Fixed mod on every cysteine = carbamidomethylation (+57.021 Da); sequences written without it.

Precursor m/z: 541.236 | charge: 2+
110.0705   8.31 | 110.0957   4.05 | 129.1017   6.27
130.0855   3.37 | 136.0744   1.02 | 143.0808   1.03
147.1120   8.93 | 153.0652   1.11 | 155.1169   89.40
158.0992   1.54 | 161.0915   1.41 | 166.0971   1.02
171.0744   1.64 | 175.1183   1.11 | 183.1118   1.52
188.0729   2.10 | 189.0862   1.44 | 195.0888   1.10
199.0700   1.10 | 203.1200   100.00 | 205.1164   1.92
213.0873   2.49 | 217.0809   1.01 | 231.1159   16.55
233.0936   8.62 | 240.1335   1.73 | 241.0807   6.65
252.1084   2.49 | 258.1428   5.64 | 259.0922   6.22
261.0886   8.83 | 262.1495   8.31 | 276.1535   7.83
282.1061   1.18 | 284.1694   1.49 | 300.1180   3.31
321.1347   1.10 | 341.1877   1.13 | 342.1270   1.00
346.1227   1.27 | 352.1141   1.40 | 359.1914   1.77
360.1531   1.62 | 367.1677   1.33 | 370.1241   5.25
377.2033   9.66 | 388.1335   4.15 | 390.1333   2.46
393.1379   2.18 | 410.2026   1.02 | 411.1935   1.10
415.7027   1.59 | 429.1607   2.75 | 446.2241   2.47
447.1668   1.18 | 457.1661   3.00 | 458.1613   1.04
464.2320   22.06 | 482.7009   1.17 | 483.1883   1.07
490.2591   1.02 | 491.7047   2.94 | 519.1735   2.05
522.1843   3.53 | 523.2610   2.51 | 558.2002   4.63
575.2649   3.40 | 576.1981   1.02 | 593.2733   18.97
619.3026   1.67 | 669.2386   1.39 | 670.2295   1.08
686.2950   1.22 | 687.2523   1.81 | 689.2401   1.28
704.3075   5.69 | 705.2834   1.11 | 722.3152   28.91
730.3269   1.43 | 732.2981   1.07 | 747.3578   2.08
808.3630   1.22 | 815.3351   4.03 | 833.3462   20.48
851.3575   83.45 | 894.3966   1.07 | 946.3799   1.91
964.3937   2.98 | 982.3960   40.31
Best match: VMEEESTEK
Estimated probability: 99%
Modified residues: none | Cleavages seen: 8 of 8 | From protein: La-related protein 7 (LARP7, Q4G0J3) | Residues: 11-19 | Organism: Homo sapiens
Annotation: y1-H2O 129.10 | y1-NH3 130.09 | y1 147.11 | internal-ST-CO 161.09 | internal-ST-H2O 171.07 | internal-ST 189.09 | internal-ES-H2O 199.07 | a2 203.12 | internal-ES 217.08 | b2 231.12 | internal-ME-CO 233.09 | internal-EE-H2O 241.08 | y2-H2O 258.14 | internal-EE 259.09 | internal-ME 261.09 | y2 276.15 | internal-EES 346.12 | y3-H2O 359.19 | b3 360.15 | internal-EEE-H2O 370.12 | y3 377.20 | internal-EEE 388.13 | internal-MEE 390.13 | y4-H2O 446.22 | internal-EEST 447.17 | y4 464.23 | y8-H2O++ 482.70 | y8-NH3++ 483.19 | y8++ 491.70 | internal-MEEE 519.17 | y5-H2O 575.26 | y5 593.27 | y6-H2O 704.31 | y6 722.32 | y7-H2O 833.35 | y7 851.36 | y8-H2O 964.39 | y8 982.40

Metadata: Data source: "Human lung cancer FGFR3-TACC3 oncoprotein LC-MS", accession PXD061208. The sample was obtained from Homo sapiens. Sample conditions: strain: A549; material: cell lysate immunoprecipitate; genotype: FGFR3 overexpression; extract: anti-FLAG immunoprecipitation. Enzyme: trypsin. The mass spectrometer used was Orbitrap Exploris 480, with HCD as the fragmentation method.